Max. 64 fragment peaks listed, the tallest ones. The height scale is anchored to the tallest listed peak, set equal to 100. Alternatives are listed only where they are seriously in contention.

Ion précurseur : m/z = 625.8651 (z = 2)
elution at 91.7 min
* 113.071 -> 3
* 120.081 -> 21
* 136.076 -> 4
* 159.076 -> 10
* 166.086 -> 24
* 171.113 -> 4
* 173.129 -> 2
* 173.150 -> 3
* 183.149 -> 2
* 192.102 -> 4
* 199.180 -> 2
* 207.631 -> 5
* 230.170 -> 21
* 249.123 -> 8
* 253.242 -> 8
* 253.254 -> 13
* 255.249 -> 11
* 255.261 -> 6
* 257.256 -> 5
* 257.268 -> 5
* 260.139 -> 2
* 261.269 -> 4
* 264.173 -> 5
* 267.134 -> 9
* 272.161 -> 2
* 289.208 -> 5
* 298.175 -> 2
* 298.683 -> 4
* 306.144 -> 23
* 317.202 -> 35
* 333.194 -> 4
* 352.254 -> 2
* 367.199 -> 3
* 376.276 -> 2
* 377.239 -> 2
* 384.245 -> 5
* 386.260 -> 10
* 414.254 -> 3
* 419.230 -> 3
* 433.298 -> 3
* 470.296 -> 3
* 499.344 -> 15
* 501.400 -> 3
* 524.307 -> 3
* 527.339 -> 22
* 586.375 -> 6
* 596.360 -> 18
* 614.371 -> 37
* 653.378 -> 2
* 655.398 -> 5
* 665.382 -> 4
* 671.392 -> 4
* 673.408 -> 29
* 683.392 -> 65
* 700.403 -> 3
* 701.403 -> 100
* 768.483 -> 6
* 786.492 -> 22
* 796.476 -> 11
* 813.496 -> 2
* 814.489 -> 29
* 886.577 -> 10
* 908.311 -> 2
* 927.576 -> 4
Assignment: [+229.1629]-SPLSSILGTF
Reliability: almost certain, 99%
Competing matches: -
Modified residues: a TMT 6/10/11-plex tag on the N-terminus | Formula: C55[13C]4H96N11[15N]O17 | Calculated mass: 1249.7121 Da | Precursor error: +2.8 ppm | Bonds covered: 9 of 9 | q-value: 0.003 | From protein: Convicilin (cvc, Q9M3X6) | Location: 603-612 | Observed mass: 1249.716 Da | Peptide ends: one end was not made by the enzyme
Assigned peaks: {"y1": 166.086, "y2": 267.134, "b1": 317.202, "b2": 414.254, "b3": 527.339, "b4": 614.371, "b5": 701.403, "b6": 814.489, "b7": 927.576, "y2-H2O": 249.123, "y3-H2O": 306.144, "y4-H2O": 419.230, "b4-H2O": 596.360, "b5-H2O": 683.392, "b6-H2O": 796.476, "a1": 289.208, "a2": 386.260, "a3": 499.344, "a4": 586.375, "a5": 673.408, "a6": 786.492, "internal-GT": 159.076, "internal-LG": 171.113, "internal-LGT": 272.161, "internal-PLS": 298.175, "Imm-F": 120.081, "cleaved tag": 230.170}

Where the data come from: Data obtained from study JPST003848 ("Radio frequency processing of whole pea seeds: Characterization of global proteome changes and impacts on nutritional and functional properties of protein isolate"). The sample under study is from Lathyrus oleraceus subsp. oleraceus. The protein sample was treated with trypsin for digestion. Instrument | Q Exactive.